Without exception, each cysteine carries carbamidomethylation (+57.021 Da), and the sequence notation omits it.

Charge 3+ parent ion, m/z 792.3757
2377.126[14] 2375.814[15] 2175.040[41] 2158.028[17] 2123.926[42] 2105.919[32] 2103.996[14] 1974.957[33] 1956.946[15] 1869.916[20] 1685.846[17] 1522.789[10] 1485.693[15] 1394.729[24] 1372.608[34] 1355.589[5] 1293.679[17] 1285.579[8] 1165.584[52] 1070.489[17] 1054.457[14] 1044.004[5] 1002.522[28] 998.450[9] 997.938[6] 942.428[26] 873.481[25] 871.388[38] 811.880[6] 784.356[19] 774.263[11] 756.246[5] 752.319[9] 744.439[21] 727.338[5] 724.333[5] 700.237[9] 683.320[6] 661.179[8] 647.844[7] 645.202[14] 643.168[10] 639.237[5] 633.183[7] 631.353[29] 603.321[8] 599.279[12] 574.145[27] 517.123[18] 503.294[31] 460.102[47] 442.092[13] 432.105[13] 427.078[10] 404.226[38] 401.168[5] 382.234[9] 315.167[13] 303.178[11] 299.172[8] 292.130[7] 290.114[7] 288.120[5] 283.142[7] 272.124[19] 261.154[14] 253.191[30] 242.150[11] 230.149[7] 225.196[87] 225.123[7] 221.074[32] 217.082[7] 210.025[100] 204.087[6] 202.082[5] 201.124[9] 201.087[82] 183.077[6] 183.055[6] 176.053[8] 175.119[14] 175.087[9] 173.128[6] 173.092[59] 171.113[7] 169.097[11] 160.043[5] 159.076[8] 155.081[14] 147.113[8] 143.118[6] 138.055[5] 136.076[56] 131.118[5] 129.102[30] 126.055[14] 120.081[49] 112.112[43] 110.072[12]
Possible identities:
1. AEAESW[Oxidation]YQTKYEELQVTAGR | 75%
Assignments:
m/z 175.12: y1
m/z 303.18: y3
m/z 404.23: y4
m/z 503.29: y5
m/z 631.35: y6
m/z 744.44: y7
m/z 873.48: y8
m/z 1002.52: y9
m/z 1165.58: y10
m/z 1293.68: y11
m/z 1394.73: y12
m/z 1522.79: y13
m/z 1685.85: y14
m/z 1974.96: y16
m/z 2104.00: y17
m/z 2175.04: y18
m/z 201.09: b2
m/z 272.12: b3
m/z 401.17: b4
m/z 1869.92: y15-H2O
m/z 1956.95: y16-H2O
m/z 2158.03: y18-NH3
m/z 183.08: b2-H2O
m/z 1355.59: b11-H2O
m/z 173.09: a2
m/z 288.12: internal-AES
m/z 136.08: immonium Y

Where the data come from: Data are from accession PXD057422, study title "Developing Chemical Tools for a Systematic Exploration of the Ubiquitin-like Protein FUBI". The sample analysed here came from Homo sapiens. Experimental condition: strain: HEK293T; material: cell lysate pulldown; extract: neutravidin affinity pulldown. Protein digestion was performed with trypsin. Which instrument? Orbitrap Exploris 480. Fragments with a clear isotope pattern were recalculated as singly charged ions.